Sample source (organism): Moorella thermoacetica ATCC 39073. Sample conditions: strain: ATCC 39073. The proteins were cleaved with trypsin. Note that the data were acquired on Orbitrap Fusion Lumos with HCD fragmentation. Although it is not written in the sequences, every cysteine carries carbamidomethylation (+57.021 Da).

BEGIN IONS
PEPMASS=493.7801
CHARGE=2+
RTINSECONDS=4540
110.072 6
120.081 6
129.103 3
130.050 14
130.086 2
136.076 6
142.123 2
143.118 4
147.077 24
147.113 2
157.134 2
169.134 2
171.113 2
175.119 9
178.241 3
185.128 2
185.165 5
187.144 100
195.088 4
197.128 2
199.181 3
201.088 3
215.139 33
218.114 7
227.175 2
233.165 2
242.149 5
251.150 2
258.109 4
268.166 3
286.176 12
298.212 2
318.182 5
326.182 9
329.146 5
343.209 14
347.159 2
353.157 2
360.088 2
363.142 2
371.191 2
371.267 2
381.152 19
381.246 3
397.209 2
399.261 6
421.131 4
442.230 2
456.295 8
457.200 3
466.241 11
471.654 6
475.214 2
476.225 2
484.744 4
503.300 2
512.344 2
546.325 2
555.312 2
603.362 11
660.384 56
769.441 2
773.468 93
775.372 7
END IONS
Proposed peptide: TLALLQEAQ [almost certain]
Theoretical neutral mass: 985.5444 Da | Mass error: +1.3 ppm | Explained intensity: 40% | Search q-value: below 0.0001 | Order taken from the database: T1-L2
Assigned peaks:
* 147.077 = y1
* 218.114 = y2
* 347.159 = y3
* 475.214 = y4
* 215.139 = b2
* 286.176 = b3
* 399.261 = b4
* 512.344 = b5
* 769.441 = b7
* 130.050 = y1-NH3
* 201.088 = y2-NH3
* 329.146 = y3-H2O
* 457.200 = y4-H2O
* 197.128 = b2-H2O
* 268.166 = b3-H2O
* 381.246 = b4-H2O
* 187.144 = a2
* 371.267 = a4
* 298.212 = LAL internal
* 371.191 = LQE internal
* 442.230 = LQEA internal
Likely co-fragmented peptide: TILGFIPAR [z=2] - y1 175.119, y3 343.209, y4 456.295, y5 603.362, y6 660.384, y7 773.468